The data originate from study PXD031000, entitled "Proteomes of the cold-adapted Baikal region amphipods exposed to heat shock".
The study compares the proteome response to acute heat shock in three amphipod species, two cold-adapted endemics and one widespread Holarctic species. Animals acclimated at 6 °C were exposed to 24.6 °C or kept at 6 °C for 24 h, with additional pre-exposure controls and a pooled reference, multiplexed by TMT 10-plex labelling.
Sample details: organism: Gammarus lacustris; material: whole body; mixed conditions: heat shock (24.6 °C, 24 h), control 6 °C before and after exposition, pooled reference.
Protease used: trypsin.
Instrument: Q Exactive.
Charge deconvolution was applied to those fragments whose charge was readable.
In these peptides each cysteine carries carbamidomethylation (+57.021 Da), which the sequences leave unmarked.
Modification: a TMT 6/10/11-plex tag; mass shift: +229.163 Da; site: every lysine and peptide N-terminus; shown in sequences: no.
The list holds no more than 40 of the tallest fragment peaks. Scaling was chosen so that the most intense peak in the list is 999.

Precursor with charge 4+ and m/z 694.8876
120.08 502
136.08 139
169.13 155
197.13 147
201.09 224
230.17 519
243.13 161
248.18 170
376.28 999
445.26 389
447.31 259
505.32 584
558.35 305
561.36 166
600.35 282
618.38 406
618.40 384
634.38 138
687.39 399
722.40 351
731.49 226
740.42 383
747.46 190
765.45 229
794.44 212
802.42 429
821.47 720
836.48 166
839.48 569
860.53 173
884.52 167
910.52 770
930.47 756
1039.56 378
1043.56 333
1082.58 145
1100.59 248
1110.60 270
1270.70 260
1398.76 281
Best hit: QSLEDQIVQTNPILEAFGNAK at M+3 - secure
Formula: C117[13C]8H203N29[15N]2O39
Share of listed intensity explained: 46%
Precursor neutral mass: 2775.521 Da (M+3 peak)
Fragment matches:
- imm F, 120.08
- int. EA, 201.09
- cleaved tag, 230.17
- int. LE, 243.13
- y1, 376.28
- b2, 445.26
- y2, 447.31
- b3, 558.35
- y3, 561.36
- y4, 618.38
- b4, 687.39
- y5, 765.45
- b5, 802.42
- y6, 836.48
- b6, 930.47
- b7, 1043.56